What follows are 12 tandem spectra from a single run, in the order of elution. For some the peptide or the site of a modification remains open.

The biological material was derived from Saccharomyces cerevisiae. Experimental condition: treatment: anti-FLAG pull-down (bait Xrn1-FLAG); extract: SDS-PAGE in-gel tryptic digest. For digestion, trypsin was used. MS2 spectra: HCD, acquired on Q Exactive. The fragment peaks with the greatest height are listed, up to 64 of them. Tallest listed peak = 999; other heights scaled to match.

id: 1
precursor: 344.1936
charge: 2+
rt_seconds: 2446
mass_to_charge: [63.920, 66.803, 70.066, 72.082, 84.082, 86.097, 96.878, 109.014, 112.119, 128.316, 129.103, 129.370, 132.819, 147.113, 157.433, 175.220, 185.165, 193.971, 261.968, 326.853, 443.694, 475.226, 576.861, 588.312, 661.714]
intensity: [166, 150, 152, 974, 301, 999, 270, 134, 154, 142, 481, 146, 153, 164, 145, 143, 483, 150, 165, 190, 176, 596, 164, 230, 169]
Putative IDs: unassigned

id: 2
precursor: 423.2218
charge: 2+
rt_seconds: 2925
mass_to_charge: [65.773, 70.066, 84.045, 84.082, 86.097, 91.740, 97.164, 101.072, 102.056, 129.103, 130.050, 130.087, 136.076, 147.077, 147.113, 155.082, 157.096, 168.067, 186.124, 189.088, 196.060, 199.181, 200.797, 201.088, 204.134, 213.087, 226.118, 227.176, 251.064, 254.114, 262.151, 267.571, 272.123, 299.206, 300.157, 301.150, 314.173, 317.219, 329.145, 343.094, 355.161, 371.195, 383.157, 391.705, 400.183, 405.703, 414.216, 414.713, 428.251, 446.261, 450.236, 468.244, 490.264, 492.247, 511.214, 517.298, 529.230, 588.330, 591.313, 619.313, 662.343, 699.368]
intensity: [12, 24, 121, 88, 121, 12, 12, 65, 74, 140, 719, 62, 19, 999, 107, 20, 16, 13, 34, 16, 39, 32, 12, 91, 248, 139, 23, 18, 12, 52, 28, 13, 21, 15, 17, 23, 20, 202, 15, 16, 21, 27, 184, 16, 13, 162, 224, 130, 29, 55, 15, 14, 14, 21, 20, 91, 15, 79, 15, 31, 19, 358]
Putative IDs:
* EAAAVAEGK 30%
Fragment assignments: y(1) at 147.113, y(2) at 204.134, b(2) at 201.088, b(3) at 272.123, y(1)-18 at 129.103, y(1)-17 at 130.087, y(2)-18 at 186.124, y(7)-18(2+) at 314.173, y(8)-17 at 699.368, b(3)-18 at 254.114, a(1) at 102.056, p-18(2+) at 414.216, p-17(2+) at 414.713, VAE internal at 300.157, AVAE internal at 371.195, Imm-E-18 at 84.045, Imm-K-17 at 84.082

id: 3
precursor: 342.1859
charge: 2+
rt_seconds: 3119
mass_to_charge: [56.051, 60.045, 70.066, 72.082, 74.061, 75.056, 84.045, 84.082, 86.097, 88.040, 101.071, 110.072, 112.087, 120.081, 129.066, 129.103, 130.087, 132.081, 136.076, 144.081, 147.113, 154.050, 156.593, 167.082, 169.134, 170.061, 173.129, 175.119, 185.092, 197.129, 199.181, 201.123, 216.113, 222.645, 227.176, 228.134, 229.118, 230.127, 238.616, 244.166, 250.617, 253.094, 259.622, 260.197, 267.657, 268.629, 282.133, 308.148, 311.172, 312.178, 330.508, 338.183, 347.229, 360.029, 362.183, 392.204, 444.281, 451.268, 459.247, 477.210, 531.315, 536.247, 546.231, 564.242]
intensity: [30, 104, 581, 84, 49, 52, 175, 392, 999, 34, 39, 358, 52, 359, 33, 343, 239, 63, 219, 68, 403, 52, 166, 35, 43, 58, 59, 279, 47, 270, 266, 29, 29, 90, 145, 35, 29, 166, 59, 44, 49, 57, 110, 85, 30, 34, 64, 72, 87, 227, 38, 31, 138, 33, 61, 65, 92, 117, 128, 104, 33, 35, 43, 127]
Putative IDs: no peptide assigned

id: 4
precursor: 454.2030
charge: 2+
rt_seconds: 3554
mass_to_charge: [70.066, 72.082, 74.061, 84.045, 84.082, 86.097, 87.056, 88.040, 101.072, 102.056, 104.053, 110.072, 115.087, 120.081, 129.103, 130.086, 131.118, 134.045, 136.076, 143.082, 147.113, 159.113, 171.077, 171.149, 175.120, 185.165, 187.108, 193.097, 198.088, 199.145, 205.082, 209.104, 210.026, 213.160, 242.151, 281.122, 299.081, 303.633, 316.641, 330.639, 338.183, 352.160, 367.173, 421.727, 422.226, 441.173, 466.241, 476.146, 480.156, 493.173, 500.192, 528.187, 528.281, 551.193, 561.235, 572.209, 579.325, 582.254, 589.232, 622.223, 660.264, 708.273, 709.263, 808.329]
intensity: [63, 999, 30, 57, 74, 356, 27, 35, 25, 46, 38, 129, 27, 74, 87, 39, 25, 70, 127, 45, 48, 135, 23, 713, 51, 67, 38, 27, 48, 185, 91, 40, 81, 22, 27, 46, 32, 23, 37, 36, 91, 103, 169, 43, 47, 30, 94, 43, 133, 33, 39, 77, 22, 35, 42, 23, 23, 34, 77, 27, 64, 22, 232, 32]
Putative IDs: unassigned

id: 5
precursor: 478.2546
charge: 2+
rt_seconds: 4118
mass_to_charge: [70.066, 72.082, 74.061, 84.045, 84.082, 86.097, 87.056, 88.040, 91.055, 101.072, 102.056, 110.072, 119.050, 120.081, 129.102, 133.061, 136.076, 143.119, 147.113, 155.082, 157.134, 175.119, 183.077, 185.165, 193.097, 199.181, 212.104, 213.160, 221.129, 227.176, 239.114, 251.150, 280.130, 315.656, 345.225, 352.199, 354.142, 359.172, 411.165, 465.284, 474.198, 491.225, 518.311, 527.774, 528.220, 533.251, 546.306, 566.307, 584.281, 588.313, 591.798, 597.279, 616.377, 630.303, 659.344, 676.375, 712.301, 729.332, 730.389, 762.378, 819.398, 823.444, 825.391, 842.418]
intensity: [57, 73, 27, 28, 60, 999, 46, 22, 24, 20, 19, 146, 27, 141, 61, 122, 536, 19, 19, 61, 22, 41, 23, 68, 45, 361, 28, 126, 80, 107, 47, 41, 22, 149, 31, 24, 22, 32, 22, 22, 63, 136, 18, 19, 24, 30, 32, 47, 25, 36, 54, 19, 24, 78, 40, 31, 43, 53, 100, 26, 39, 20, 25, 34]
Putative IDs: none found

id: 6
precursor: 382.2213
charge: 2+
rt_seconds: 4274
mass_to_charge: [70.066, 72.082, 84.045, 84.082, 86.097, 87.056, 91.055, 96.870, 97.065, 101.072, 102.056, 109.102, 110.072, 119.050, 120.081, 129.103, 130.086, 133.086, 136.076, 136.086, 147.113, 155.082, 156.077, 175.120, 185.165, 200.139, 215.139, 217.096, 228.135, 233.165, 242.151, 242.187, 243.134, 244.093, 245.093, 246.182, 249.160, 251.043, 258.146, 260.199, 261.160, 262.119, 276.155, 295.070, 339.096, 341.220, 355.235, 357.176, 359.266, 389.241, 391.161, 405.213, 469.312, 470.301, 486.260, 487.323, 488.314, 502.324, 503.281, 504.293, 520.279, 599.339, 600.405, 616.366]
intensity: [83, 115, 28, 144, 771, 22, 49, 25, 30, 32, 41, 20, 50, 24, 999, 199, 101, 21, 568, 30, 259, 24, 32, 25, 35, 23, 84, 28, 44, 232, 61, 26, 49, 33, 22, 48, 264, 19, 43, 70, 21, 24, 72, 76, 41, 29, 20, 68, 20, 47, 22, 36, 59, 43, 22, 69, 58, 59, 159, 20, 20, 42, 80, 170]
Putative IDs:
* GFGEILK 35%
* FADAIVK 10%
Fragment assignments for the first candidate: y(1) at 147.113, y(2) at 260.199, y(4) at 502.324, b(3) at 262.119, b(4) at 391.161, y(1)-18 at 129.103, y(1)-17 at 130.086, y(2)-18 at 242.187, Imm-E-18 at 84.045, Imm-K-17 at 84.082, Imm-L/I at 86.097, Imm-E at 102.056, Imm-F at 120.081

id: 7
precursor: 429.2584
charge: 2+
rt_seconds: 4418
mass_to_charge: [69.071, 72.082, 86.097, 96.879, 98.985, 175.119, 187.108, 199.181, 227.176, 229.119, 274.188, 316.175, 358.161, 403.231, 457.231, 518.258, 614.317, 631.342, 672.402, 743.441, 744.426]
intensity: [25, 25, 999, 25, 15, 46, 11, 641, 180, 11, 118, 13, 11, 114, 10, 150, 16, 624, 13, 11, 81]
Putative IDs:
* IIIDEVR 98%
Modified residues: none
Precursor mass error: +0.5 ppm
Fragment assignments: y(1) at 175.119, y(2) at 274.188, y(3) at 403.231, y(4) at 518.258, y(5) at 631.342, y(5)(2+) at 316.175, y(6) at 744.426, b(2) at 227.176, y(5)-17 at 614.317, a(2) at 199.181, ID internal at 229.119, IDE internal at 358.161, IDEV internal at 457.231, Imm-V at 72.082, Imm-L/I at 86.097

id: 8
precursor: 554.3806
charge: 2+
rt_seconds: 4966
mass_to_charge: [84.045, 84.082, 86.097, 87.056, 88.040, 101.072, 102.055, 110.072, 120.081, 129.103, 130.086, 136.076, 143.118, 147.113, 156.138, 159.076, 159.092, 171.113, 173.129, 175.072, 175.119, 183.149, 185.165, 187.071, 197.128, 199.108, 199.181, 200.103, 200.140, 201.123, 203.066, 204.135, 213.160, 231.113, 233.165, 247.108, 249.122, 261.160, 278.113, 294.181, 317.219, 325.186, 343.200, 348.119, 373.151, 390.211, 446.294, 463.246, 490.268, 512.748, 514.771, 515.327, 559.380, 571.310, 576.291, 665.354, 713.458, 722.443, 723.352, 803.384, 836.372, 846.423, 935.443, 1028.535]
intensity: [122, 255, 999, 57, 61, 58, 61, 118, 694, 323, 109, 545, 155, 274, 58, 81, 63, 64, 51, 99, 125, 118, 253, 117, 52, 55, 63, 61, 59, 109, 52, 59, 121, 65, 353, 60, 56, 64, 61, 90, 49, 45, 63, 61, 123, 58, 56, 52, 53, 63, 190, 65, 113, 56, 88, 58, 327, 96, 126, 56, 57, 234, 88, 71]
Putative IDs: no confident match

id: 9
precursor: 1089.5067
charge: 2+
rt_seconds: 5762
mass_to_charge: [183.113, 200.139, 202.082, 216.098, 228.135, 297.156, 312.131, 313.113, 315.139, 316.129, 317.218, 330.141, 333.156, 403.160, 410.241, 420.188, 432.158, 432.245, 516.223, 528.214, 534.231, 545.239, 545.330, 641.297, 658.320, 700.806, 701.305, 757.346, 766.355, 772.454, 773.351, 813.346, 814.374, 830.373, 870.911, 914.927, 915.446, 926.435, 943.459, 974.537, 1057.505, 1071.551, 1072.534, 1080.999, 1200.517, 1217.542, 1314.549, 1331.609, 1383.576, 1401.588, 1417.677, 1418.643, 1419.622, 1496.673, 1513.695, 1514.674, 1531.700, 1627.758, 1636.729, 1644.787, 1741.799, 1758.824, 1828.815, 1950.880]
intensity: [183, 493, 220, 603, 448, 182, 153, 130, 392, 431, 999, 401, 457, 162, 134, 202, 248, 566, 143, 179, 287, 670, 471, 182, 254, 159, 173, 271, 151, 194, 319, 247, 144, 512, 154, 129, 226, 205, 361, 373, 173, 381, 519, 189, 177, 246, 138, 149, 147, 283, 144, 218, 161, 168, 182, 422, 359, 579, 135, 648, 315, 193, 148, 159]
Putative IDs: not identified

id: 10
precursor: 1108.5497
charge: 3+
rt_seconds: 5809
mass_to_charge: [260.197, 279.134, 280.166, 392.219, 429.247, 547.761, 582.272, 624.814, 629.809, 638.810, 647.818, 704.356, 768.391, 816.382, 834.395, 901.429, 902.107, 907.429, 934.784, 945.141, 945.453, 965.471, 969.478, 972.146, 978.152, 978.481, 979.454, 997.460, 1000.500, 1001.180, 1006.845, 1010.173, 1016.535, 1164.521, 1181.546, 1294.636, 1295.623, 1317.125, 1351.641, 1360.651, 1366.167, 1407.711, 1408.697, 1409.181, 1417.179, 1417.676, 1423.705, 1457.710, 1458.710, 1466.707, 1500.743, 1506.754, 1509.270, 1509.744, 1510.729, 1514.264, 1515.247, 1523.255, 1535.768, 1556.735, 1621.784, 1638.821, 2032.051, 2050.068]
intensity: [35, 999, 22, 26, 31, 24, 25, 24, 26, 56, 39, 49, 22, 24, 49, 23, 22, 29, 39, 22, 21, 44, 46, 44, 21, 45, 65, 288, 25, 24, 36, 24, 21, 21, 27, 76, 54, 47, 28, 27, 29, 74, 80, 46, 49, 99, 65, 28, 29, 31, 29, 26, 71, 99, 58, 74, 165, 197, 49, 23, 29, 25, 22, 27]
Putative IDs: unknown

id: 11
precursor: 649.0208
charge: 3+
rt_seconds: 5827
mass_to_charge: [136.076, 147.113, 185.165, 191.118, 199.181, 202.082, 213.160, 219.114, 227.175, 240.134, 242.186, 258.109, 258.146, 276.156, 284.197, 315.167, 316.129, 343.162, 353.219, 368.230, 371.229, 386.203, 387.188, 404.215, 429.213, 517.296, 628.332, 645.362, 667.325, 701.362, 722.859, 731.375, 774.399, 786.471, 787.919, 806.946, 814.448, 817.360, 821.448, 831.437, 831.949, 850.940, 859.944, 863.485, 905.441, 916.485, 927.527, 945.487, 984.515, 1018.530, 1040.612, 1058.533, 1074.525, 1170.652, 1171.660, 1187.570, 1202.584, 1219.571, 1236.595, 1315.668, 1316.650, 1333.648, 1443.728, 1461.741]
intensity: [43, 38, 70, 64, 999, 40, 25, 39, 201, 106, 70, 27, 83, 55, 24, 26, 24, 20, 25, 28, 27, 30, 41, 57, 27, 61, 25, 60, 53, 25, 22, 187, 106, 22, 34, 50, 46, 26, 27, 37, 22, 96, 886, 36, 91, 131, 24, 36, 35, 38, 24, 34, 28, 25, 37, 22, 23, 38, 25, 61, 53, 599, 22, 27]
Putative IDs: no peptide assigned

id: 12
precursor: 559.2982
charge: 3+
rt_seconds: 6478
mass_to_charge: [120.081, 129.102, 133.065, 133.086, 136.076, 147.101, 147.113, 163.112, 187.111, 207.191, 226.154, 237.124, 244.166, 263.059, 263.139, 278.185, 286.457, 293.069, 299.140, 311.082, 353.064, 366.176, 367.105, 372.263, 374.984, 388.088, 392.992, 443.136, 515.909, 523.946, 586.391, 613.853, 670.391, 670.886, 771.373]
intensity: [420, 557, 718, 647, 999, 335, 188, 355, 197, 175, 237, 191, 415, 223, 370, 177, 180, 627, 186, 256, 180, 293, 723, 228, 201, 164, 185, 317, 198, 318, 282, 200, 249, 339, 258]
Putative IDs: no reliable match